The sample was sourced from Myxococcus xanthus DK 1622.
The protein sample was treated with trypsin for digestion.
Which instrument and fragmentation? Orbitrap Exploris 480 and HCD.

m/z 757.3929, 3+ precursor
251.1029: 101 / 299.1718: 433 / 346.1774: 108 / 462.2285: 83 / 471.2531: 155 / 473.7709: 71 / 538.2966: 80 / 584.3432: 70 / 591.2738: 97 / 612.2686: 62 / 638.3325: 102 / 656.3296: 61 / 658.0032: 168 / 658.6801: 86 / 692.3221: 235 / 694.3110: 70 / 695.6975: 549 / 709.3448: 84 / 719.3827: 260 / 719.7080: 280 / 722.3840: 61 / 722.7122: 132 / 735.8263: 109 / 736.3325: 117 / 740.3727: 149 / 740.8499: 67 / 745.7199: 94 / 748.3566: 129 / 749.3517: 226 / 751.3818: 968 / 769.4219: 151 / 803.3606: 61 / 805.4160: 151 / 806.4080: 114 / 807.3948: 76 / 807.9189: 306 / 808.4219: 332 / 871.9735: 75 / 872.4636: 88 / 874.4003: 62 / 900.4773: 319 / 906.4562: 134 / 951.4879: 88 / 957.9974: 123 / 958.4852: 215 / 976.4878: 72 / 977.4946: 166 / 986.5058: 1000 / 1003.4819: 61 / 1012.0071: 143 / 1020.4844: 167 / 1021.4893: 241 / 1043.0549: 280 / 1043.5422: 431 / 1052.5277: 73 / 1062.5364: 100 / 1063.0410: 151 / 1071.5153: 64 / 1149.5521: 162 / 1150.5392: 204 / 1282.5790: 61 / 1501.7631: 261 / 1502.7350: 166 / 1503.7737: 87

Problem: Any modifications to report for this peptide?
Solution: No modification to report.

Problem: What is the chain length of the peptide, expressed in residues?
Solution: 22 amino acid residues.

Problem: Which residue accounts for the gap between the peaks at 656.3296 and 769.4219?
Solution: With a residue mass of 113.0841, leucine or isoleucine (L/I) matches the gap of 113.0923.

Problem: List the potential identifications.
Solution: NALGDGKLPEAEEALRESAATK
Confidence in the match: near certain
Competing matches: -

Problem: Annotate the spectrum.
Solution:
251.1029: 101 unassigned / 299.1718: 433 b3 / 346.1774: 108 unassigned / 462.2285: 83 unassigned / 471.2531: 155 unassigned / 473.7709: 71 y9²⁺ / 538.2966: 80 y10²⁺ / 584.3432: 70 unassigned / 591.2738: 97 unassigned / 612.2686: 62 unassigned / 638.3325: 102 y12²⁺ / 656.3296: 61 b7 / 658.0032: 168 y19³⁺ / 658.6801: 86 unassigned / 692.3221: 235 unassigned / 694.3110: 70 unassigned / 695.6975: 549 y20³⁺ / 709.3448: 84 unassigned / 719.3827: 260 y21³⁺ / 719.7080: 280 unassigned / 722.3840: 61 unassigned / 722.7122: 132 unassigned / 735.8263: 109 unassigned / 736.3325: 117 unassigned / 740.3727: 149 unassigned / 740.8499: 67 unassigned / 745.7199: 94 unassigned / 748.3566: 129 unassigned / 749.3517: 226 unassigned / 751.3818: 968 y14²⁺ / 769.4219: 151 b8 / 803.3606: 61 unassigned / 805.4160: 151 unassigned / 806.4080: 114 unassigned / 807.3948: 76 unassigned / 807.9189: 306 y15²⁺ / 808.4219: 332 y15²⁺ 13C / 871.9735: 75 y16²⁺ / 872.4636: 88 unassigned / 874.4003: 62 unassigned / 900.4773: 319 y17²⁺ / 906.4562: 134 unassigned / 951.4879: 88 unassigned / 957.9974: 123 y18²⁺ / 958.4852: 215 unassigned / 976.4878: 72 b19²⁺ / 977.4946: 166 b10-H2O / 986.5058: 1000 y19²⁺ / 1003.4819: 61 b20-NH3²⁺ / 1012.0071: 143 b20²⁺ / 1020.4844: 167 unassigned / 1021.4893: 241 unassigned / 1043.0549: 280 y20²⁺ / 1043.5422: 431 unassigned / 1052.5277: 73 unassigned / 1062.5364: 100 b21²⁺ / 1063.0410: 151 b21²⁺ 13C / 1071.5153: 64 unassigned / 1149.5521: 162 unassigned / 1150.5392: 204 unassigned / 1282.5790: 61 unassigned / 1501.7631: 261 y14 / 1502.7350: 166 unassigned / 1503.7737: 87 unassigned